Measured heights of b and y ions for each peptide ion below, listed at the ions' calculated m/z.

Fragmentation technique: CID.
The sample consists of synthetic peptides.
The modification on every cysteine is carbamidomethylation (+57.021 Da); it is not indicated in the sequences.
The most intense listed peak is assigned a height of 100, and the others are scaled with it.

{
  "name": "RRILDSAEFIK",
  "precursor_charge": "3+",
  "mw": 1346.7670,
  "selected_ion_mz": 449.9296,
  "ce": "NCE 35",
  "MZ": [130.602,147.113,260.197,270.192,327.706,371.222,407.265,471.262,536.308,544.796,601.338,607.345,654.405,694.377,809.404,1088.585],
  "height": [3,9,3,2,62,2,13,74,5,100,56,2,2,14,1,2],
  "ion": ["y2++","y1","y2","b4++","b5++","b6++","y3","b8++","y4","b9++","b10++","y5","b5","y6","y7","b9"]
}

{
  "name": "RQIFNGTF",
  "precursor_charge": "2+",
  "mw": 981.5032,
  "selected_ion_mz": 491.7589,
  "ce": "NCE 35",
  "MZ": [166.086,267.134,285.167,324.155,358.696,398.251,409.219,438.198,545.319,585.267,659.362,698.351,716.384,817.432],
  "height": [48,10,3,7,3,24,62,14,21,14,17,3,10,100],
  "ion": ["y1","y2","b2","y3","b6++","b3","b7++","y4","b4","y5","b5","y6","b6","b7"]
}

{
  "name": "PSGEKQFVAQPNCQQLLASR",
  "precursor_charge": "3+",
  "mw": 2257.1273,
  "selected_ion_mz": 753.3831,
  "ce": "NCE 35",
  "MZ": [262.151,333.188,371.156,437.227,446.272,472.745,488.256,499.251,536.775,559.356,585.301,593.803,627.310,642.323,657.833,687.415,693.351,722.338,742.886,774.378,786.367,815.473,816.420,850.396,873.446,880.449,906.939,944.484,963.481,975.504,998.999,1037.529,1042.515,1072.542,1089.547,1169.595,1186.600,1314.658,1385.695],
  "height": [4,10,4,2,11,2,3,2,21,7,9,100,2,3,4,8,5,3,3,4,1,5,5,3,14,2,4,19,9,10,5,6,3,42,3,3,40,1,1],
  "ion": ["y2","y3","b4","b8++","y4","b9++","y8++","b5","b10++","y5","b11++","y10++","b6","b12++","y11++","y6","y12++","b13++","y13++","b7","b14++","y7","y14++","b15++","b8","y15++","b16++","b9","b17++","y8","b18++","y18++","b19++","b10","y9","b11","y10","y11","y12"]
}

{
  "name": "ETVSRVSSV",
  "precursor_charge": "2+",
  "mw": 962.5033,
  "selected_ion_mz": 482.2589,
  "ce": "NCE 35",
  "MZ": [205.118,231.098,274.164,292.150,330.166,367.214,380.203,391.219,417.198,423.719,547.320,573.299,634.352,672.367,733.420,759.400,846.432],
  "height": [100,10,16,67,5,22,3,35,3,17,35,11,67,21,35,33,10],
  "ion": ["y2","b2","y5++","y3","b3","y7++","b7++","y4","b4","b8++","y5","b5","y6","b6","y7","b7","b8"]
}

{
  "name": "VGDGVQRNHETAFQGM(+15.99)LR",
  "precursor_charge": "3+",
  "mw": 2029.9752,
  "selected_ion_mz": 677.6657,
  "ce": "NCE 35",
  "MZ": [272.124,288.203,329.146,384.197,428.214,435.238,482.241,492.260,534.761,546.763,556.273,597.286,603.290,620.318,632.805,660.312,706.339,712.374,738.362,767.387,770.369,798.879,802.392,826.417,838.424,851.926,872.397,880.436,928.939,937.950,939.472,963.476,966.461,1068.514],
  "height": [2,2,4,2,11,2,37,24,2,100,30,30,15,35,56,19,24,4,9,37,31,4,20,7,30,2,19,11,7,9,57,9,11,13],
  "ion": ["b3","y2","b4","y6++","b5","y3","b9++","y4","y9++","b10++","b6","b11++","y10++","y5","b12++","y11++","b13++","b7","y12++","y6","b14++","b15++","y13++","b8","y7","y14++","b16++","y15++","b17++","y16++","y8","b9","y17++","y9"]
}

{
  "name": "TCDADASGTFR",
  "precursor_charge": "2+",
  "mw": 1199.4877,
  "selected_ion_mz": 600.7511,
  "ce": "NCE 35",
  "MZ": [175.119,262.086,284.148,322.187,377.113,412.698,423.235,448.150,470.212,480.257,550.227,563.177,567.289,634.214,638.326,721.246,753.353,778.267,824.390,879.315,939.417,1026.383],
  "height": [6,23,2,8,20,3,8,15,5,31,20,23,40,10,37,7,55,4,40,2,100,7],
  "ion": ["y1","b2","y5++","y2","b3","y8++","y3","b4","y9++","y4","y10++","b5","y5","b6","y6","b7","y7","b8","y8","b9","y9","b10"]
}

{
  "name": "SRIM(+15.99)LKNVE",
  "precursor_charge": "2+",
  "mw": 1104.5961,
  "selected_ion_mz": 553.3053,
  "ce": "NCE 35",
  "MZ": [244.140,247.129,357.224,361.172,373.223,430.245,479.779,489.267,504.260,509.789,602.351,617.344,745.439,859.482,862.470],
  "height": [5,10,5,7,7,32,100,22,20,5,5,29,59,10,2],
  "ion": ["b2","y2","b3","y3","b6++","b7++","b8++","y4","b4","y8++","y5","b5","b6","b7","y7"]
}

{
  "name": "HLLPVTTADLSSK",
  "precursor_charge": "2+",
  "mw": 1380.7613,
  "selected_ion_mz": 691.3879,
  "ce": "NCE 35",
  "MZ": [234.145,251.150,321.177,364.234,434.261,509.774,560.355,566.316,721.373,822.420,921.489,948.515,1018.542,1061.599,1131.626,1148.631,1244.710],
  "height": [2,30,1,17,6,3,2,2,2,4,2,6,100,2,52,1,5],
  "ion": ["y2","b2","y3","b3","y4","y10++","b5","y11++","y7","y8","y9","b9","y10","b10","y11","b11","y12"]
}

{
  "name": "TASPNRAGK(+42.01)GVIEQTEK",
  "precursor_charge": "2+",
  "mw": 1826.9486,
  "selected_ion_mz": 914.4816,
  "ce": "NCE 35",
  "MZ": [260.124,276.155,377.203,378.193,452.243,463.246,471.220,491.757,505.262,537.295,541.291,565.806,597.833,601.325,627.321,634.304,662.354,679.375,698.358,726.384,736.397,747.388,755.379,776.908,784.923,828.439,841.429,846.457,863.958,903.478,925.485,982.506,1073.584,1081.575,1130.605,1194.659,1201.642,1323.702,1357.743,1451.760,1471.786,1552.808,1568.839,1655.871,1681.850],
  "height": [1,2,19,3,7,2,4,4,24,3,11,3,17,3,36,43,9,1,24,29,3,52,19,24,87,66,14,15,10,39,31,10,13,79,22,91,19,100,1,50,2,25,5,1,28],
  "ion": ["b3","y2","y3","b8++","y8++","b9++","b5","b10++","y4","y9++","b11++","y10++","b12++","y11++","b6","y5","b13++","y12++","b7","b14++","y13++","y6","b8","b15++","y14++","y15++","b16++","y7","y16++","y8","b9","b10","y9","b11","y10","b12","y11","b13","y12","b14","y13","b15","y14","y15","b16"]
}

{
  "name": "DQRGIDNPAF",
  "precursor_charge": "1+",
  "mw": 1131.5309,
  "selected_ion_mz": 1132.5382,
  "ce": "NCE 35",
  "MZ": [400.194,570.299,685.326,733.352,799.369,889.453,967.459,1017.511],
  "height": [2,36,54,3,7,3,4,100],
  "ion": ["b3","b5","b6","y7","b7","y8","b9","y9"]
}